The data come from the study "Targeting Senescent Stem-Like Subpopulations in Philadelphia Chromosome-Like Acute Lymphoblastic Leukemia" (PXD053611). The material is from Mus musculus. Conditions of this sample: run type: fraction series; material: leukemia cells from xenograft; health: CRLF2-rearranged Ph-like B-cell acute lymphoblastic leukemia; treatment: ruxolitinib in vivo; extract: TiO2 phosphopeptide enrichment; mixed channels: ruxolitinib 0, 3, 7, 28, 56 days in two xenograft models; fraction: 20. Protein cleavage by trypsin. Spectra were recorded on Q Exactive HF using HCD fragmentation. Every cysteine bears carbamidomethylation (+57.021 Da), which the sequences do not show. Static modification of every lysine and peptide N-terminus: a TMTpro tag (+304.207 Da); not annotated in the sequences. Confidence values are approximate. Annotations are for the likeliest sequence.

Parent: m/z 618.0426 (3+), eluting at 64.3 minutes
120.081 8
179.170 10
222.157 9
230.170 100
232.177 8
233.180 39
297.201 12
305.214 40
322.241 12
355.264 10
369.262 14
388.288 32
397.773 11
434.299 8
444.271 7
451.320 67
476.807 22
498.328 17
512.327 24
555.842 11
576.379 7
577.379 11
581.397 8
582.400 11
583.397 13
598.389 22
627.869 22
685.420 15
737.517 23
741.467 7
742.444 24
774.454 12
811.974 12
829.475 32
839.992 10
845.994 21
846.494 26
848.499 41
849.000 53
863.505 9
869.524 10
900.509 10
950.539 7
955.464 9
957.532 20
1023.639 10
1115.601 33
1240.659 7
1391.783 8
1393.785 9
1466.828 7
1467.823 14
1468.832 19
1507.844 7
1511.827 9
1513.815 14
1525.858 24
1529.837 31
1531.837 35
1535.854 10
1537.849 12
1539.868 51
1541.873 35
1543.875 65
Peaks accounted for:
  451.320 y1 +K
  685.420 y3 +FS
  900.509 y5 +QS
  1115.601 y8 +GAS
  737.517 b1 +K
  369.262 b1++
  397.773 b2++ +G
  476.807 b4++ +AS
  120.081 Imm-F
  305.214 whole tag
Candidate: KGASQSFSK 85%; alternatively KGASQSSFK 10%
PTMs: only the fixed ones; Elemental formula: C64[13C]21H141N15[15N]6O23; Calculated monoisotopic mass: 1851.1036 Da; Error: +1.3 ppm; Precursor neutral mass: 1851.106 Da